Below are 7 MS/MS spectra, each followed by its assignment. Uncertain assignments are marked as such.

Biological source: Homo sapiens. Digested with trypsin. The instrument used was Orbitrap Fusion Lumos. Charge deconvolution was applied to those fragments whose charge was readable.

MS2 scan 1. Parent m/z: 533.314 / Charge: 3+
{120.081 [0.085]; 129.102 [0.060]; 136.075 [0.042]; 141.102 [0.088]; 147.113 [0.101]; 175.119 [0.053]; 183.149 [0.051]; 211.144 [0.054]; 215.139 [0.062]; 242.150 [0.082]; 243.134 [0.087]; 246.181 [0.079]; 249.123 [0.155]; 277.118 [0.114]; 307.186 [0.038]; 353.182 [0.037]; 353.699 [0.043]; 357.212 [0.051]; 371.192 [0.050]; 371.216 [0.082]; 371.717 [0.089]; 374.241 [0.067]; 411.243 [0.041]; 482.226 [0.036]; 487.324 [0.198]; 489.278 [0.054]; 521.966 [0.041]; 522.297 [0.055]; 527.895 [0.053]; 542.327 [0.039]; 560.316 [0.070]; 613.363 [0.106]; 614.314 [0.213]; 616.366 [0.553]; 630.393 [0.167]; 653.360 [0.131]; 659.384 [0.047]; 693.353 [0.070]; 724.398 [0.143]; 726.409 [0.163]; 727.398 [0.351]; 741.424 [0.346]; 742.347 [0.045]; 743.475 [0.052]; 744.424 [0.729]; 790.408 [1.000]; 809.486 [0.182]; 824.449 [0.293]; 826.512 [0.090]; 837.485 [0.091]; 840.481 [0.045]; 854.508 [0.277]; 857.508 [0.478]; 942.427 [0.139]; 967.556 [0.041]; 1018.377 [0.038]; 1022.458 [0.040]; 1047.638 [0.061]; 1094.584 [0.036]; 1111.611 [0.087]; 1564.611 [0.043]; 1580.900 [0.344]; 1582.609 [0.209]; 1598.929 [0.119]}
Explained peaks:
129.102 → y1-H2O+
147.113 → y1+
215.139 → internal-EL-CO
242.150 → internal-QL
243.134 → internal-EL
246.181 → y2+
307.186 → b5++
353.182 → internal-LQE-H2O
357.212 → y3-NH3+
371.192 → internal-LQE
371.216 → b6++
374.241 → y3+
487.324 → y4+
542.327 → b4+
613.363 → b5+
616.366 → y5+
724.398 → b6-NH3+
726.409 → b12++
727.398 → y6-NH3+
741.424 → b6+
744.424 → y6+
826.512 → a7+
837.485 → b7-NH3+
840.481 → y7-NH3+
854.508 → b7+
857.508 → y7+
967.556 → y8-H2O+
1094.584 → b9-NH3+
1111.611 → b9+
Top candidate: (cam)-KKVEAQLQELQVK
Estimated confidence: doubtful, 25%
Could also be: KK(cam)VEAQLQELQVK - doubtful, 25%; KKVE(cam)AQLQELQVK - doubtful, 15%; K(cam)KVEAQLQELQVK - doubtful, 10%

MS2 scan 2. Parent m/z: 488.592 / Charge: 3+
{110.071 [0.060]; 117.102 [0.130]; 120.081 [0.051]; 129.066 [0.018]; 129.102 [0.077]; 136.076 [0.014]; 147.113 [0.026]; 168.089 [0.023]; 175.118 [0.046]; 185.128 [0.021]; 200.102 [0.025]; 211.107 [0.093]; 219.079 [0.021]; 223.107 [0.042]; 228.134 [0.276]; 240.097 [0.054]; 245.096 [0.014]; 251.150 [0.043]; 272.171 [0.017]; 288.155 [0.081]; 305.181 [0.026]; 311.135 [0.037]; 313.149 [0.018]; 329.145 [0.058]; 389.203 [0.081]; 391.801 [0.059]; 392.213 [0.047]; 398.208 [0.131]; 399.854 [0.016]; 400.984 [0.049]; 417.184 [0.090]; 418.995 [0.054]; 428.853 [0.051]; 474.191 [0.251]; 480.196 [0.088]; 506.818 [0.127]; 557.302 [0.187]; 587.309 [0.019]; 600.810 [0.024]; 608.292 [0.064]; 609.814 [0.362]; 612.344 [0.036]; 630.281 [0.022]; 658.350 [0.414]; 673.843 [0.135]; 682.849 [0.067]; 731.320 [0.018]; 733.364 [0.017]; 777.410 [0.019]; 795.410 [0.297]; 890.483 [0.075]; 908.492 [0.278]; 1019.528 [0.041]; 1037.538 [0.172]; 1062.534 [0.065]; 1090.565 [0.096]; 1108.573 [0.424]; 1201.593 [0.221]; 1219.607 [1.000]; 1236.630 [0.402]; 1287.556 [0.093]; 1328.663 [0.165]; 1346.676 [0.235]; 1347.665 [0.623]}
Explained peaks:
110.071 → imm. H
175.118 → y1+
200.102 → internal-QA
211.107 → b2-NH3+
228.134 → b2+
251.150 → internal-LH
272.171 → y2+
311.135 → internal-QAE-H2O
329.145 → internal-QAE
389.203 → y7-H2O++
398.208 → y7++
557.302 → y5+
609.814 → y11-H2O++
658.350 → y6+
673.843 → y12-H2O++
682.849 → y12++
795.410 → y7+
890.483 → y8-H2O+
908.492 → y8+
1019.528 → y9-H2O+
1037.538 → y9+
1090.565 → y10-H2O+
1108.573 → y10+
1219.607 → y11-NH3+
1236.630 → y11+
1346.676 → y12-H2O+
1347.665 → y12-NH3+
Top candidate: VQQAELHTGS(fo)LPR
Estimated confidence: fairly confident, 85%
Mods: formylation on S10
Order not shown by the fragments: G9-L11

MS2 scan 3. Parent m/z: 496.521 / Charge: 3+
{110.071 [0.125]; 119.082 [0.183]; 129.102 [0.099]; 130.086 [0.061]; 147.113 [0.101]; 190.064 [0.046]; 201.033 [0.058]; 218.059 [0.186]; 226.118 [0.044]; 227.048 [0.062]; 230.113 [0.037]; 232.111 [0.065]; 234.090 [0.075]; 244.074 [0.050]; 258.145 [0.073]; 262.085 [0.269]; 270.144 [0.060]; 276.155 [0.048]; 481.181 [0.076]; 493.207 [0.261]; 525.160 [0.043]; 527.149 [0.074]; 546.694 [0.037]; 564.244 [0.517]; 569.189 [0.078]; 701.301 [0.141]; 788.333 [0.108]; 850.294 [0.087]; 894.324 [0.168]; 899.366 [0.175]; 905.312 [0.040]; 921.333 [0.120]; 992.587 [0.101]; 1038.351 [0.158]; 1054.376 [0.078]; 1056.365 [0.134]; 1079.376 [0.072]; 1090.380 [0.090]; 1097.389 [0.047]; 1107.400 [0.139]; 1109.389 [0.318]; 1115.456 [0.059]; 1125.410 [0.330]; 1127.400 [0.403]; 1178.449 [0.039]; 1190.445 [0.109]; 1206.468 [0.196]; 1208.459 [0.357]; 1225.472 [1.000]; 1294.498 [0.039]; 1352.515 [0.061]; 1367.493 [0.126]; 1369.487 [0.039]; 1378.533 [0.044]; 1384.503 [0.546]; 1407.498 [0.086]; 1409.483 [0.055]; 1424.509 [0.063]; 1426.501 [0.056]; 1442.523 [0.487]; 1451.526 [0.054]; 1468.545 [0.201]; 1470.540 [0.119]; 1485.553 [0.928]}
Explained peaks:
110.071 → imm. H
129.102 → y1-H2O+
130.086 → y1-NH3+
147.113 → y1+
234.090 → a2+
244.074 → b2-H2O+
258.145 → y2-H2O+
262.085 → b2+
276.155 → y2+
493.207 → y4+
564.244 → y5+
701.301 → y6+
788.333 → y7+
899.366 → y8-H2O+
1038.351 → y9-H2O+
1056.365 → y9+
1109.389 → y10-H2O+
1127.400 → y10+
1208.459 → y11-H2O+
Top candidate: TC(cam)VADESHAGC(cam)EK, carrying an aluminium ion in place of three protons (+23.958 Da) at an undetermined site
Estimated confidence: fairly confident, 90%

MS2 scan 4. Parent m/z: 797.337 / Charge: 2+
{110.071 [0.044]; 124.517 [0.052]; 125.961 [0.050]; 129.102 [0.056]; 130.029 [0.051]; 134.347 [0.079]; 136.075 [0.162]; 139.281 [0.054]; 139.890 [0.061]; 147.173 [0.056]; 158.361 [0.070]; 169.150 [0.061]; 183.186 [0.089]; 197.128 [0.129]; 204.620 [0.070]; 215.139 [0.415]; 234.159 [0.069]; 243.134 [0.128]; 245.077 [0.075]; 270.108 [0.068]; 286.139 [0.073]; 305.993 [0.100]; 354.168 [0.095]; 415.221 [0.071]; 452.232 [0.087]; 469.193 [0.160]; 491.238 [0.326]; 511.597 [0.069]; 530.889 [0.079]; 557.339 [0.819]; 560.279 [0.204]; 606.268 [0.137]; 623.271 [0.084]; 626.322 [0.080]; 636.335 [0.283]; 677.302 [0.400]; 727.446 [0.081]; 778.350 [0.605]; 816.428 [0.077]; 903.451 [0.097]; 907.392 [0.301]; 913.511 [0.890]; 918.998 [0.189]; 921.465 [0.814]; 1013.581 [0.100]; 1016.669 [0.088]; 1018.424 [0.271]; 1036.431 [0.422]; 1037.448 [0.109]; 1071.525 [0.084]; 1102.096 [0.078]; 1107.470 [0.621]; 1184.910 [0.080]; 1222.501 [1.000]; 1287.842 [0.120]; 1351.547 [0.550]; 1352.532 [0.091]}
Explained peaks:
215.139 → a2+
243.134 → b2+
245.077 → internal-ED
354.168 → b3-H2O+
469.193 → b4-H2O+
491.238 → y4+
606.268 → y5+
677.302 → y6+
778.350 → y7+
907.392 → y8+
1018.424 → y9-H2O+
1036.431 → y9+
1107.470 → y10+
1222.501 → y11+
1351.547 → y12+
Top candidate: ELEDAT(fo)ETADAMNR
Estimated confidence: fairly confident, 90%
Mods: formylation on T6
Order not shown by the fragments: E1-L2, A11-R14

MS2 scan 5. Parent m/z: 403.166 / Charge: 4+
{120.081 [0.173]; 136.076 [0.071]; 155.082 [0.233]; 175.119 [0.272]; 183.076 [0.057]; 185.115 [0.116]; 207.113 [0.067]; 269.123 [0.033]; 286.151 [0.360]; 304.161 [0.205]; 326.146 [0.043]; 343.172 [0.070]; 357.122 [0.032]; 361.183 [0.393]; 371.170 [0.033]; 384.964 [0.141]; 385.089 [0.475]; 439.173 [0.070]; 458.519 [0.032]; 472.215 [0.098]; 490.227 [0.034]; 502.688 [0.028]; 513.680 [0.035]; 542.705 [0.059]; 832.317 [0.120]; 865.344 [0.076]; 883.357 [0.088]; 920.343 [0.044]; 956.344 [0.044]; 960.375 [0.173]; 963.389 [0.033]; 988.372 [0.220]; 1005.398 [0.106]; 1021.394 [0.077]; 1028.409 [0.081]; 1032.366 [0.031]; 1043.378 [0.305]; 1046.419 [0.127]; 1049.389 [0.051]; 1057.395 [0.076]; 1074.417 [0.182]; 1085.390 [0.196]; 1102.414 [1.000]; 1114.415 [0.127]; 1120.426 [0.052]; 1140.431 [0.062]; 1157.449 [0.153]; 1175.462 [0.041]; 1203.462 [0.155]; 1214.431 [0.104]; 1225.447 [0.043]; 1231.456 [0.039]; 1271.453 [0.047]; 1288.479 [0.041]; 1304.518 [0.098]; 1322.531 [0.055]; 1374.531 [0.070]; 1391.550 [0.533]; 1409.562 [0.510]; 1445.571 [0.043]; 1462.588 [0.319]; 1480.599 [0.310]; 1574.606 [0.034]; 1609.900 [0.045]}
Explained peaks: none
Top candidate: not identified

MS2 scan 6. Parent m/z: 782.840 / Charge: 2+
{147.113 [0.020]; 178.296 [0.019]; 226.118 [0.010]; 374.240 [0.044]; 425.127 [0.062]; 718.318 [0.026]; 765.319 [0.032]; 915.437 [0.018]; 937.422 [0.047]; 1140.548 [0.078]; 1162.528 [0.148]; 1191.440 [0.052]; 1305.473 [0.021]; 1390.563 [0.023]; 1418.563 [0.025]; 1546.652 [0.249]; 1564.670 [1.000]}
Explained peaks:
147.113 → y1+
374.240 → y4+
425.127 → b4+
915.437 → y9+
1140.548 → y11+
1191.440 → b11+
1305.473 → b13+
1390.563 → a14+
1418.563 → b14+
1564.670 → precursor+
Top candidate: EASDPQPEEADGGLK + a sodium ion in place of a proton (+21.982 Da) (site open)
Estimated confidence: tentative, 40%

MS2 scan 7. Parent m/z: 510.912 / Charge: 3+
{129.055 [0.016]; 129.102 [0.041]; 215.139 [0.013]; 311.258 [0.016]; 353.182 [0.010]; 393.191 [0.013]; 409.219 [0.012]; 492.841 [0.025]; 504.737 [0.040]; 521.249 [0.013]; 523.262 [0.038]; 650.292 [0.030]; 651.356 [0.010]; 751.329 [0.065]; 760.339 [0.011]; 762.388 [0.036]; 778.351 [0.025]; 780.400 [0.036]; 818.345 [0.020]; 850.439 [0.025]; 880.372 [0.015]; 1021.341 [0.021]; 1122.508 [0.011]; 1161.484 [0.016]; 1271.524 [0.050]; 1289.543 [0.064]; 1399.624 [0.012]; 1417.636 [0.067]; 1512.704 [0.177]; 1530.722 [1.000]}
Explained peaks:
409.219 → y3+
504.737 → b8++
523.262 → y4+
651.356 → y5+
751.329 → b6+
762.388 → y6-H2O+
780.400 → y6+
880.372 → b7+
1122.508 → b9+
1161.484 → y9+
1271.524 → y10-H2O+
1289.543 → y10+
1399.624 → y11-H2O+
1417.636 → y11+
1530.722 → precursor+
Top candidate: LKQVEDEKNSFR and a calcium ion in place of two protons (+37.947 Da), position not fixed by the fragments
Estimated confidence: fairly confident, 90%